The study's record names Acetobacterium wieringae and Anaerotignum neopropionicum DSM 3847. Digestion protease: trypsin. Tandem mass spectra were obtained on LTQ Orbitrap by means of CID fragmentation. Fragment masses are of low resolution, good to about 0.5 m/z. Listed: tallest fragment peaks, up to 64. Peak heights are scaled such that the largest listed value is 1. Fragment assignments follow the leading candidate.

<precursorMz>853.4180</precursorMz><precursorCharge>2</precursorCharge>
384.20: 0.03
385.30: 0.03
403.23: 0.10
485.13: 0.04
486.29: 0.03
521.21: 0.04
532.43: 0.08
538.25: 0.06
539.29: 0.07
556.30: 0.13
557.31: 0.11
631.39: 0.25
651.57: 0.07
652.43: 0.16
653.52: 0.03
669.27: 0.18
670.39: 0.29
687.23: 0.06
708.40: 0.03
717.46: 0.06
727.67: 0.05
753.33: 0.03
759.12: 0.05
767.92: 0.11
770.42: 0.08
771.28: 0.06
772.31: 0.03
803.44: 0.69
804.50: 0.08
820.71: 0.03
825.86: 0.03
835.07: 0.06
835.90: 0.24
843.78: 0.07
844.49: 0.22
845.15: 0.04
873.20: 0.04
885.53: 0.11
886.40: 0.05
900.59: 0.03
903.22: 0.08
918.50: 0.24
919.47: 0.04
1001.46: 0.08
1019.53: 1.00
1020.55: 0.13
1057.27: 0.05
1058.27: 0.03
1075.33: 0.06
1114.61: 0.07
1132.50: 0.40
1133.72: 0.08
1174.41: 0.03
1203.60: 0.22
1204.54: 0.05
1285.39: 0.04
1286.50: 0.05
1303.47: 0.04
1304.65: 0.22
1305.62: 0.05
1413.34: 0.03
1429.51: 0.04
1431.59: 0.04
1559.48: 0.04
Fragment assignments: 384.20 = b4-18, 403.23 = y4, 485.13 = b5-18, 532.43 = y5, 556.30 = b6-18, 631.39 = y6, 669.27 = b7-18, 670.39 = b7-17, 687.23 = b7, 717.46 = y14^2, 767.92 = y15^2, 770.42 = b8-18, 803.44 = y8, 804.50 = y8 M+1, 844.49 = precursor-18^2, 885.53 = b9-18, 918.50 = y9, 919.47 = y9 M+1, 1001.46 = y10-18, 1019.53 = y10, 1020.55 = y10 M+1, 1075.33 = b11, 1114.61 = y11-18, 1132.50 = y11, 1174.41 = b12, 1203.60 = y12, 1204.54 = y12 M+1, 1286.50 = b13-17, 1303.47 = b13, 1304.65 = y13, 1305.62 = y13 M+1, 1431.59 = b15
Peptide call: GNTETAITDGDVEGAKK
Posterior probability: 0.99
Alternatives: none
Mods: none
Molecular formula: C69H116N20O30
Monoisotopic mass: 1704.8166 Da
Precursor error: +2.8 ppm
Cleavage: one end was not made by the enzyme
Order not fixed by the main ion series: G1-N2, G10-D11, G14-A15